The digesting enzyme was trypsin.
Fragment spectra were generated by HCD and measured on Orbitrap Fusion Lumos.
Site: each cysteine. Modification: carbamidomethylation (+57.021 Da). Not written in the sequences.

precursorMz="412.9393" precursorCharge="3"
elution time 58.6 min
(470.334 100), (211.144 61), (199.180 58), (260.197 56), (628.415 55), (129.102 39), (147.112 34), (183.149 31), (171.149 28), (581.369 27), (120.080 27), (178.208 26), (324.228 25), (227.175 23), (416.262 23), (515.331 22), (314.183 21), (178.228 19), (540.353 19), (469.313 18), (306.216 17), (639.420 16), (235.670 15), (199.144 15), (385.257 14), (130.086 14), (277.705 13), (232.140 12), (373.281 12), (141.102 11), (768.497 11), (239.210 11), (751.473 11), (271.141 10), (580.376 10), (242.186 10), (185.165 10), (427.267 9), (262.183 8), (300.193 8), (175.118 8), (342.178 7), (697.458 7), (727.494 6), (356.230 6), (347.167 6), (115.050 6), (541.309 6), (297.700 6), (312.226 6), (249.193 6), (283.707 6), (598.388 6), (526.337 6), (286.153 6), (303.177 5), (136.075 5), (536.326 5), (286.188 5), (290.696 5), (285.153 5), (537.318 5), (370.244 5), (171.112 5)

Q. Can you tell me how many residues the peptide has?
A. A total of 10 residues.

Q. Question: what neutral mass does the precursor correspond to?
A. In daltons, 1235.796, from (m/z − 1.00728) × 3.

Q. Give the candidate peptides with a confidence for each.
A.
1. LLK[GG]AVQPLLK (confidence 99%)

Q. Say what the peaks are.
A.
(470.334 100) [y4], (211.144 61) [none], (199.180 58) [a2], (260.197 56) [y2], (628.415 55) [none], (129.102 39) [y1-18], (147.112 34) [y1], (183.149 31) [none], (171.149 28) [none], (581.369 27) [y5-17], (120.080 27) [none], (178.208 26) [none], (324.228 25) [int PLL], (227.175 23) [b2], (416.262 23) [none], (515.331 22) [none], (314.183 21) [none], (178.228 19) [none], (540.353 19) [b4], (469.313 18) [b3], (306.216 17) [none], (639.420 16) [b5], (235.670 15) [y4^2], (199.144 15) [none], (385.257 14) [none], (130.086 14) [y1-17], (277.705 13) [none], (232.140 12) [none], (373.281 12) [y3], (141.102 11) [none], (768.497 11) [y7], (239.210 11) [none], (751.473 11) [y7-17], (271.141 10) [none], (580.376 10) [none], (242.186 10) [y2-18], (185.165 10) [none], (427.267 9) [int LK[GG]A], (262.183 8) [none], (300.193 8) [none], (175.118 8) [none], (342.178 7) [none], (697.458 7) [y6], (727.494 6) [none], (356.230 6) [none], (347.167 6) [none], (115.050 6) [none], (541.309 6) [int K[GG]AVQ], (297.700 6) [none], (312.226 6) [none], (249.193 6) [none], (283.707 6) [none], (598.388 6) [y5], (526.337 6) [int LK[GG]AV], (286.153 6) [none], (303.177 5) [none], (136.075 5) [none], (536.326 5) [none], (286.188 5) [none], (290.696 5) [none], (285.153 5) [none], (537.318 5) [none], (370.244 5) [none], (171.112 5) [none]
Probably co-isolated: VVLVLAGR, charge 2, m/z 413.78; its peaks: y1 175.12, b2 199.14, y2 232.14, y3 303.18, b3 312.23, y4 416.26, y5 515.33, y6 628.42